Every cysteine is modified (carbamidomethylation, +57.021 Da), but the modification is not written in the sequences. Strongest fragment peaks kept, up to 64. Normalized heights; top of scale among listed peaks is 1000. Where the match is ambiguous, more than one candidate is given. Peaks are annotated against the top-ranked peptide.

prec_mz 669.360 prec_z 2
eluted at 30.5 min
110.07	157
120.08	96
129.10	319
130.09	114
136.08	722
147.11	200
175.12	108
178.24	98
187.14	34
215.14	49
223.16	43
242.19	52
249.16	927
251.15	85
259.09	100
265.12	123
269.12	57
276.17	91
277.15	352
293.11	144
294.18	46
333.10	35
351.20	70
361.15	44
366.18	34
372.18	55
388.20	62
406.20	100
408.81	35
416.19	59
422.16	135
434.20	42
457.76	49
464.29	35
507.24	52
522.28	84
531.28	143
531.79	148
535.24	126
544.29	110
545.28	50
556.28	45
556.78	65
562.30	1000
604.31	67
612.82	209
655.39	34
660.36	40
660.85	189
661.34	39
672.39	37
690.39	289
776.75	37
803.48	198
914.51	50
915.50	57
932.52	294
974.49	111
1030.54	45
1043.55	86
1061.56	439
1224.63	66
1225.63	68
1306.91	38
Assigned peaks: 147.11: y_1 +K; 294.18: y_2 +F; 351.20: y_3 +G; 562.30: y_5 +PN; 690.39: y_6 +K; 803.48: y_7 +L; 932.52: y_8 +E; 1061.56: y_9 +E; 531.28: y_9^2+; 1224.63: y_10 +Y; 612.82: y_10^2+; 277.15: b_2 +LY; 406.20: b_3 +E; 535.24: b_4 +E; 129.10: y_1-H2O; 130.09: y_1-NH3; 545.28: y_5-NH3; 914.51: y_8-H2O; 457.76: y_8-H2O^2+; 1043.55: y_9-H2O; 522.28: y_9-H2O^2+; 604.31: y_10-NH3^2+; 249.16: a_2; 507.24: a_4; 660.36: precursor-H2O^2+; 242.19: int. LK; 259.09: int. EE; 265.12: int. YE-CO; 269.12: int. PNG; 293.11: int. YE; 372.18: int. EEL; 416.19: int. PNGF; 422.16: int. YEE; 120.08: immonium F; 136.08: immonium Y; 531.79: y_9^2+ M+1; 915.50: y_8-H2O M+1; 1225.63: y_10 M+1
Proposed peptides:
- LYEELKPNGFK 99%
Calculated monoisotopic mass: 1336.7027 Da
Intensity explained: 81%
Species: Prevotella intermedia
Precursor neutral mass: 1336.705 Da
Stretches of unproven order: P7-N8

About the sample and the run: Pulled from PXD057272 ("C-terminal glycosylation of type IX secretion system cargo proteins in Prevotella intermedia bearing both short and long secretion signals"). Origin (species): Prevotella intermedia ATCC 25611 = DSM 20706. Conditions of this sample: strain: ATCC 25611; medium: brain-heart infusion and tryptic soy broth with hemin, vitamin K and cysteine; time: 24 h growth. The proteins underwent trypsin digestion. Tandem mass spectra were obtained on Orbitrap Fusion Lumos.